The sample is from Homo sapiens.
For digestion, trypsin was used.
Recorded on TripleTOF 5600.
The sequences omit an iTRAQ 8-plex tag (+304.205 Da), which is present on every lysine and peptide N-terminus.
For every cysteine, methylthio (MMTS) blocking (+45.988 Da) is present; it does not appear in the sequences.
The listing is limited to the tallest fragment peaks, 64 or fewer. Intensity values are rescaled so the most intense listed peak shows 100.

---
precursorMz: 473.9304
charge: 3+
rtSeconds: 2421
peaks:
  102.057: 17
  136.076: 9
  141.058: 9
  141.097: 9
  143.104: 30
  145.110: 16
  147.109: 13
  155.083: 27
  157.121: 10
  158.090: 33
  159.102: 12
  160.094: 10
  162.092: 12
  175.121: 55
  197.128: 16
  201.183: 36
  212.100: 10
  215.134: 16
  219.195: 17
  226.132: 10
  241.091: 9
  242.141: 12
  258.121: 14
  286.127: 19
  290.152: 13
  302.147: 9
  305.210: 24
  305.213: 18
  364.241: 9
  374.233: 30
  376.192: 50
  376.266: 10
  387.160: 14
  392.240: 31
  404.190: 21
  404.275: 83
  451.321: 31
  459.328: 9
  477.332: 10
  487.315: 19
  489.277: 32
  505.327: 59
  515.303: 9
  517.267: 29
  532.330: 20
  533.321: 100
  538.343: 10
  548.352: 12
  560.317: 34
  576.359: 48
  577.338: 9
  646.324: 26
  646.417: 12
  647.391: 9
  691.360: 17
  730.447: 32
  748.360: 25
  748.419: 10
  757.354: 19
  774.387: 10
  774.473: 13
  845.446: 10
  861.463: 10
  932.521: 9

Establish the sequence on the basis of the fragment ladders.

The 3+ precursor ion, m/z 473.9304, has neutral mass 1418.769 Da.

y series, read from the C-terminus, beginning at water plus a proton (19.018):
y1 175.121: +156.103 = R
y2 290.152: +115.031 = D
y3 404.190: +114.038 = N
y4 517.267: +113.077 = L/I
y5 646.324: +129.057 = E
y6 774.387: +128.063 = Q
Remainder from the last y ion to MH+: 645.39 = a gap, not read here

From a start of one proton (1.007), the b ions read from the N-terminal end:
b1 404.275: +403.268 = V with the terminal +304.21
b2 533.321: +129.046 = E
b3 646.417: +113.096 = L/I
b4 774.473: +128.056 = Q

Result: VELQELNDR, 1418.767 Da (calculated). These steps cannot tell L from I.

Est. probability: 0.99
What each peak is:
immonium E 102.057
y1-NH3 158.090
y1 175.121
y2 290.152
tag ion 305.213
y3-NH3 387.160
y3 404.190
b1 404.275
a2 505.327
y4 517.267
b2 533.321
y5 646.324
b3 646.417
y6-NH3 757.354
y6 774.387
b4 774.473